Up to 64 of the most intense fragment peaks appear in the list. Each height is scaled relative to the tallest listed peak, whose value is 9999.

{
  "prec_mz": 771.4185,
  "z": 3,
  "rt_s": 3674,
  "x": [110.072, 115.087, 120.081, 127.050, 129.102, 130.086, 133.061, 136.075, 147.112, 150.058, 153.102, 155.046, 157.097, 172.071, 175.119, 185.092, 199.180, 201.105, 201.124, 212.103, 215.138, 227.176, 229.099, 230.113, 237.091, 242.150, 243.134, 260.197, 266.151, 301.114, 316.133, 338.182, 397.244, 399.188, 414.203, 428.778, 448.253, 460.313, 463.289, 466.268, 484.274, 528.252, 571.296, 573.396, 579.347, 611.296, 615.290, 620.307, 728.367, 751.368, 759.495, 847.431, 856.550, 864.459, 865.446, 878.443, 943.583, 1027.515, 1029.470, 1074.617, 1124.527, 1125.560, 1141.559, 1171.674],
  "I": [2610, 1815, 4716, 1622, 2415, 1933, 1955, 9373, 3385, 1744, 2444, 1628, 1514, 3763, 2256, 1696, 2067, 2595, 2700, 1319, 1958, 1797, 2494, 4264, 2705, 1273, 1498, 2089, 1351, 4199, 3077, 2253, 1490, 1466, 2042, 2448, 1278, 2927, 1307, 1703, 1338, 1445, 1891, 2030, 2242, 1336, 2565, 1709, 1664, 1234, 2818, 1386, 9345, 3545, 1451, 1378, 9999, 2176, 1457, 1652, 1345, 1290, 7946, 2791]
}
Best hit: GNELISHLYNPMSPSVLSLIK
Confidence in the match: 0.99
Other possibilities: none
Mass error: +3.9 ppm | Share of listed intensity explained: 72% | Cleavages seen: 15 of 20 | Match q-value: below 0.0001 | Precursor neutral mass: 2311.234 Da
Assigned peaks: 147.112 y1; 260.197 y2; 460.313 y4; 573.396 y5; 759.495 y7; 856.550 y8; 428.778 y8++; 943.583 y9; 1074.617 y10; 1171.674 y11; 172.071 b2; 301.114 b3; 414.203 b4; 751.368 b7; 864.459 b8; 1027.515 b9; 1141.559 b10; 129.102 y1-H2O; 130.086 y1-NH3; 463.289 y9-H2O++; 155.046 b2-NH3; 847.431 b8-NH3; 1124.527 b10-NH3; 611.296 b11-NH3++; 157.097 int SP-CO; 185.092 int SP; 199.180 int LI-CO; 201.105 int PM-CO; 201.124 int IS; 212.103 int NP; 215.138 int EL-CO; 227.176 int LI; 229.099 int PM; 243.134 int EL; 316.133 int PMS; 338.182 int ISH; 397.244 int PSVL; 484.274 int PSVLS; 528.252 int HLYN; 110.072 H immonium; 136.075 Y immonium

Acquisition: The proteins underwent trypsin digestion. Instrument: Q Exactive, HCD.